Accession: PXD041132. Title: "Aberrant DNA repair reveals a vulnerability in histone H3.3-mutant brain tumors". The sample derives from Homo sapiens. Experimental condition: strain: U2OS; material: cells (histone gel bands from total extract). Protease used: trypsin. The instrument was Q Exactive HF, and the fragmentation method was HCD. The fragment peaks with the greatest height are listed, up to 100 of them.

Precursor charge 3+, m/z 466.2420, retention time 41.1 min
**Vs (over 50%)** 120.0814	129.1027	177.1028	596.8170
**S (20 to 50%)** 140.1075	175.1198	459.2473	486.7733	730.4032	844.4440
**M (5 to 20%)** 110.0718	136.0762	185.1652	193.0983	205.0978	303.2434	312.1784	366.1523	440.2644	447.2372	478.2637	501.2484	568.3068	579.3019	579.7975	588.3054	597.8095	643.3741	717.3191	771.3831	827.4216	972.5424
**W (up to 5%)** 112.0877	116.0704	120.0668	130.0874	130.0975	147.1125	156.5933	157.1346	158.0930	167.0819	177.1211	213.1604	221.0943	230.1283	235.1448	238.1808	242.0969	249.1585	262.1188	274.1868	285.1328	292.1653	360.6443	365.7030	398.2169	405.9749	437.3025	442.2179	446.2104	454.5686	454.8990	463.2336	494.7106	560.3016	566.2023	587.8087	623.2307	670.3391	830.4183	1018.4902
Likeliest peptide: GFGYKNSK[+56.0262]FHR, probable
Modifications: propionylation on K8
Elemental formula: C65H93N19O16
Calculated mass: 1395.7048 Da
Precursor error: -0.4 ppm
Share of listed intensity explained: 70%
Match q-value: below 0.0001
Protein match: Peptidyl-prolyl cis-trans isomerase B (PPIB, P23284)
Residues: 85-95
Species: Homo sapiens
Neutral mass: 1395.704 Da
Residues whose order the peaks leave open: none
Ion assignments: 175.12 = y1 +R; 312.18 = y2 +H; 156.59 = y2++; 459.25 = y3 +F; 230.13 = y3++; 643.37 = y4 +K[+56.0262]; 730.40 = y5 +S; 365.70 = y5++; 844.44 = y6 +N; 972.54 = y7 +K; 486.77 = y7++; 568.31 = y8++ +Y; 596.82 = y9++ +G; 398.22 = y9+++; 447.24 = y10+++ +F; 205.10 = b2 +GF; 262.12 = b3 +G; 158.09 = y1-NH3; 442.22 = y3-NH3; 827.42 = y6-NH3; 478.26 = y7-NH3++; 587.81 = y9-H2O++; 588.31 = y9-NH3++; 177.10 = a2; 193.10 = int. GY-CO; 221.09 = int. GY; 292.17 = int. YK; 463.23 = int. GYKN; 110.07 = imm(H); 112.09 = imm(R-NH3); 120.08 = imm(F); 136.08 = imm(Y)